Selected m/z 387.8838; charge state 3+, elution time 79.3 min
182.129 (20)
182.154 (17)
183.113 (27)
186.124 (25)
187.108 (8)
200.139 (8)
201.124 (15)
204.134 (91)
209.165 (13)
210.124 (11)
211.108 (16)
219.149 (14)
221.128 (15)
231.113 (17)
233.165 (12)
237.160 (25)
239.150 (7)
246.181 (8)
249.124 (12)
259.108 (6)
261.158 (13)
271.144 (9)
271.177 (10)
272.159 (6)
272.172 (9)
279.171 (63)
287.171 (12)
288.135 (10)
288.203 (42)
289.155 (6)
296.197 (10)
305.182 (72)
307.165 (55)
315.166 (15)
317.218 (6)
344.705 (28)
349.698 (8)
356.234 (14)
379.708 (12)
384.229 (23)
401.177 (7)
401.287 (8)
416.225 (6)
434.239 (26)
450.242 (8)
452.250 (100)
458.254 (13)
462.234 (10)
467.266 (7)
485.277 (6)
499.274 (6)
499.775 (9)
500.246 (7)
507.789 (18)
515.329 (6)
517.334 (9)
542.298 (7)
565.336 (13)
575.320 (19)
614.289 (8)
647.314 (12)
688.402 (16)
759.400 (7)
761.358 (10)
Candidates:
  FVREDNILR | confident
Elemental formula: C51H84N16O15
Precursor mass error: -0.5 ppm
Matched intensity: 18%
Backbone bonds with an ion: 6 of 8
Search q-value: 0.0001
Source protein: arsenite-transporting ATPase (CT0348, Q8KFH8)
Position in protein: 395-403
Organism: Chlorobaculum tepidum
Order not fixed by the main ion series: E4-D5, L8-R9
Marked peaks: 219.15 [a2], 271.18 [y2-NH3], 288.20 [y2], 307.17 [y5-NH3++], 401.29 [y3], 458.25 [y7++], 499.27 [y8-NH3++], 507.79 [y8++], 515.33 [y4], 647.31 [b5], 759.40 [y6], 761.36 [b6]

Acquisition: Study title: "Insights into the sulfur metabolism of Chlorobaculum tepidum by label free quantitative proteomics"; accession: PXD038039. The sample analysed here came from Chlorobaculum tepidum TLS. Sample conditions: material: whole cell lysate; time: 20 hours post incubation. The digest was prepared with trypsin. Note that fragmentation was by HCD.